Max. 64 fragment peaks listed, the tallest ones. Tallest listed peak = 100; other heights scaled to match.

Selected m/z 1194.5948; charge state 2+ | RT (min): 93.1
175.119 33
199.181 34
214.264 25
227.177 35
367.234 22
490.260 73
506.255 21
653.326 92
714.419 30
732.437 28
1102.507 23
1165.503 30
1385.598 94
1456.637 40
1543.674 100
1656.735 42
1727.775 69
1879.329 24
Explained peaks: 490.260 (y5); 653.326 (y6 +Y); 1165.503 (y10); 1385.598 (y12 +GY); 1456.637 (y13 +A); 1543.674 (y14 +S); 1656.735 (y15 +L); 1727.775 (y16 +A); 227.177 (b2 +II); 732.437 (b7); 714.419 (b7-18); 199.181 (a2)
Peptide matches:
- IILGTYALSAGYYDAYYGSAQK (prob. 0.90)
Theoretical neutral mass: 2387.1685 Da; Precursor error: +2.7 ppm; Share of listed intensity explained: 82%

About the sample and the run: The biological material was derived from Microbacterium sp. Experimental condition: strain: HG3. Proteins were proteolysed with trypsin. Spectra were acquired on Q Exactive HF.